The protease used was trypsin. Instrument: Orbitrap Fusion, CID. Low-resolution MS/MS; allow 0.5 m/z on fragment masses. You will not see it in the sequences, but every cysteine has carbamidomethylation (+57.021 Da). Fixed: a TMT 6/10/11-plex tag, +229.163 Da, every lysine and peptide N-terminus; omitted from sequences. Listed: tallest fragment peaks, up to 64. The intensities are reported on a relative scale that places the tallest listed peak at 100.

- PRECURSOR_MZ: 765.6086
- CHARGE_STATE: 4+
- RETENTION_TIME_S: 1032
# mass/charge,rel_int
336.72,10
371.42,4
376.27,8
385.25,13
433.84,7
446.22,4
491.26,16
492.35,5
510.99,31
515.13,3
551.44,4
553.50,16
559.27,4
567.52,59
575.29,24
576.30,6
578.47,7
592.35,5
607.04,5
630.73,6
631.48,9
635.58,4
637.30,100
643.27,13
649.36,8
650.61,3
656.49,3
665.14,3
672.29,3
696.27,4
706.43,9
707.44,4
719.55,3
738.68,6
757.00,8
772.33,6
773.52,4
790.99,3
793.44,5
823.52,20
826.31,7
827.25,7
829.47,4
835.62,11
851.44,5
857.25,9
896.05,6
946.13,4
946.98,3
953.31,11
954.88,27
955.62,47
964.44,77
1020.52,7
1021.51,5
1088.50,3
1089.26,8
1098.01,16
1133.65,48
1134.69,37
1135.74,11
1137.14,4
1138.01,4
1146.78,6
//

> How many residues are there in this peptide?
25 residues in total.

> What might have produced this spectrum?
GQCPPPPGLPCPCTGVSDCSGGTDK
Probability: 99%
Also possible: none found

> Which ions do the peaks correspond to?
376.27	y1 +K
491.26	y2 +D
592.35	y3 +T
649.36	y4 +G
706.43	y5 +G
793.44	y6 +S
835.62	y14^2
575.29	b3 +GQC
672.29	b4 +P
336.72	b4^2
385.25	b5^2 +P
510.99	b8^2 +PPG
1133.65	b9 +L
567.52	b9^2
954.88	y16-H2O^2
953.31	y7 or b16^2
492.35	y2 M+1
576.30	b3 M+1
707.44	y5 M+1
1134.69	b9 M+1

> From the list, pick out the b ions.
b3, b4, b5, b8 and b9.

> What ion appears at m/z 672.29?
The peak at m/z 672.29 is the ion b4, which here means the first 4 residues (GQCP), charge 1+.

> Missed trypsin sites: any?
It has none.

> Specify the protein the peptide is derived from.
CD320 antigen (CD320, Q9NPF0), residues 98 to 122.